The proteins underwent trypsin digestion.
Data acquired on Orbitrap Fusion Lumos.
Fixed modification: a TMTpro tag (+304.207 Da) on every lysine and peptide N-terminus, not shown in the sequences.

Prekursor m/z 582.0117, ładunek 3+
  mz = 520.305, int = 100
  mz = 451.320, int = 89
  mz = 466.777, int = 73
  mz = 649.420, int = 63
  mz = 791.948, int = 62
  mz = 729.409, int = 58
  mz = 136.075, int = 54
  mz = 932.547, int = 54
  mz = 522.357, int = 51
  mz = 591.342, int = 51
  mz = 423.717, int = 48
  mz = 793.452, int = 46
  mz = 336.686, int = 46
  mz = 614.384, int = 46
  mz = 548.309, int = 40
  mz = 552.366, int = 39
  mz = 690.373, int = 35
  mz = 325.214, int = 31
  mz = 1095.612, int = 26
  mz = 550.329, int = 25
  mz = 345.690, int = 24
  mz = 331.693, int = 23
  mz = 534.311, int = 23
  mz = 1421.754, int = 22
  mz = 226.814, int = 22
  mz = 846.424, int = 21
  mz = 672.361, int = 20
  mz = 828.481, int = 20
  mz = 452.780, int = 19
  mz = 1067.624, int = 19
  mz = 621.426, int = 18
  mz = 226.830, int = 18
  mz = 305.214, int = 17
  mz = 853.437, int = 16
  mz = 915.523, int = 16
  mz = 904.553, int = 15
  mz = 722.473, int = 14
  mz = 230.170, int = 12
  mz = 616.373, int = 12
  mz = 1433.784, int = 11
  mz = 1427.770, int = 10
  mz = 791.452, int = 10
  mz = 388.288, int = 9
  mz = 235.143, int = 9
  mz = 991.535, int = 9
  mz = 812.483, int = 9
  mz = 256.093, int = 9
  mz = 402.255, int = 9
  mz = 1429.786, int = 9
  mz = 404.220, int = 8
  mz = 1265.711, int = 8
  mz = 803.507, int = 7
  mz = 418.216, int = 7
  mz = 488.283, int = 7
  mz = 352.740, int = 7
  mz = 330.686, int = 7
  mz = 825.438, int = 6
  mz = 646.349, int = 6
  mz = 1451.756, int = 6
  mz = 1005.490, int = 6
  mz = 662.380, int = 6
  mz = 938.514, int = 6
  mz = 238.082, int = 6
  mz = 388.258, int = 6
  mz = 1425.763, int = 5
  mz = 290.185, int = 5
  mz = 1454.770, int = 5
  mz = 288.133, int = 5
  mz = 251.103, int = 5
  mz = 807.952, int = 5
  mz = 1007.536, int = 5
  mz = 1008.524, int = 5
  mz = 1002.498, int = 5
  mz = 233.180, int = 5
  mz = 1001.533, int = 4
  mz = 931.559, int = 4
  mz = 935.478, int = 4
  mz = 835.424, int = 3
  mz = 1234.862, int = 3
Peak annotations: 451.320 y1; 552.366 y2; 649.420 y3; 325.214 y3(2+); 812.483 y4; 803.507 b5; 402.255 b5(2+); 932.547 b6; 466.777 b6(2+); 1095.612 b7; 548.309 b7(2+); 1265.711 y9-H2O; 616.373 b3-NH3; 915.523 b6-NH3; 904.553 a6; 136.075 Imm-Y; 305.214 tag ion
Rank 1: RTAVAEYPTK
Confidence in the match: confident
Molecular formula: C66[13C]14H132N16[15N]4O22 | Theoretical neutral mass: 1743.0176 Da | Bonds covered: 5 of 9 | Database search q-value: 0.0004 | Precursor neutral mass: 1743.013 Da